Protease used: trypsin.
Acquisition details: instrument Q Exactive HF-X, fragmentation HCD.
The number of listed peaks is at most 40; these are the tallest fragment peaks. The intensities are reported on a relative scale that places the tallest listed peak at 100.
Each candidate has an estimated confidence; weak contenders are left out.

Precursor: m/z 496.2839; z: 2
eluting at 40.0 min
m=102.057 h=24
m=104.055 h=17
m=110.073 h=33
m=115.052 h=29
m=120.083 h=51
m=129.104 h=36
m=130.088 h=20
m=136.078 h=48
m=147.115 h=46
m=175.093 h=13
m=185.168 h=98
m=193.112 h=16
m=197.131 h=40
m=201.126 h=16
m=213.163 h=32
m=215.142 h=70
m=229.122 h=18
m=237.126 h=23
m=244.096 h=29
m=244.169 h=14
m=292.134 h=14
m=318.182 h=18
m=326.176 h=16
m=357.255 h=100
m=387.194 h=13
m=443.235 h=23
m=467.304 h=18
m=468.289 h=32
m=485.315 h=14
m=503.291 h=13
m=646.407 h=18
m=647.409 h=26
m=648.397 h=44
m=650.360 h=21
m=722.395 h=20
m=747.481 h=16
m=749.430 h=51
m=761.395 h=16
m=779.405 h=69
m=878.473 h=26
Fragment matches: y1 +K = 147.115, y4 +VQE = 503.291, y5 +F = 650.360, y6 +E = 779.405, y7 +V = 878.473, b2 +IV = 213.163, y1-18 = 129.104, y1-17 = 130.088, y3-17 = 387.194, y6-18 = 761.395, a2 = 185.168, Imm-E = 102.057, Imm-F = 120.083
Possible identities: {"IVEFVQEK": 0.99}
Modified residues: none; Precursor mass error: +14.8 ppm; Bonds covered: 5 of 7; Observed mass: 990.553 Da